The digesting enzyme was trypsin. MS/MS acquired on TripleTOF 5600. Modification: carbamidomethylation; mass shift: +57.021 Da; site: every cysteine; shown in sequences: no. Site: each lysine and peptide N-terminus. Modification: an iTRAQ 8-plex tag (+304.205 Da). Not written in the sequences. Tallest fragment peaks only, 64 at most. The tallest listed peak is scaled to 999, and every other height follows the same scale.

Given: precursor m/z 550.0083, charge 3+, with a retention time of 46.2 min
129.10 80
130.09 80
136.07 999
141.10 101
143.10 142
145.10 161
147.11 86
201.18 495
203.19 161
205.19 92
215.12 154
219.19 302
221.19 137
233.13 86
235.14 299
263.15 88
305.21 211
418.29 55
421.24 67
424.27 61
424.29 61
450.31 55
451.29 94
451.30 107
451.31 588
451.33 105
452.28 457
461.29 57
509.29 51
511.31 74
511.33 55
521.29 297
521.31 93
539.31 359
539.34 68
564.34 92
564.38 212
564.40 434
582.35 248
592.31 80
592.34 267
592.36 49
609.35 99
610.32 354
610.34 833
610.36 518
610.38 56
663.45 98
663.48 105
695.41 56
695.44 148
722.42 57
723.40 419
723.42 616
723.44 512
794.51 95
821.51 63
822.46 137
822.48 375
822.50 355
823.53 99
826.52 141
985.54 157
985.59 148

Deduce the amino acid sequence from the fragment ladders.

From precursor m/z 550.0083 and charge 3+, the neutral mass comes to 1647.003 Da.

y ladder, read from the C-terminal end, beginning with water plus a proton (19.018):
y1 451.31: +432.29 = K(+304.21)
y2 564.40: +113.09 = L/I
y3 663.48: +99.08 = V
y4 826.52: +163.04 = Y
From the final y ion to the full peptide (MH+): 821.49 = a gap, left open

b series from the N-terminal end, starting value H+ (1.007):
b1 452.28: +451.27 = F with the terminal +304.21
b2 539.31: +87.03 = S
b3 610.34: +71.03 = A
b5 822.50: +212.16 = a gap that could be L/I + V

So far the sequence reads FSA<212.16>YVLK, with masses in place of the unread parts. Leu and Ile weigh the same, so both are written L.

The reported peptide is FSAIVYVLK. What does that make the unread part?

212.16 Da is IV, whose residues add up to 212.152.
Peptide mass: 1647.022 Da (calculated).

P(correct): 0.99
Fragment ions: [(451.31, "y1"), (564.40, "y2"), (663.48, "y3"), (826.52, "y4"), (452.28, "b1"), (539.31, "b2"), (610.34, "b3"), (723.44, "b4"), (822.50, "b5"), (511.33, "y6-17^2"), (521.29, "b2-18"), (592.34, "b3-18"), (424.29, "a1"), (511.31, "a2"), (582.35, "a3"), (794.51, "a5"), (136.07, "Imm-Y"), (305.21, "cleaved tag")]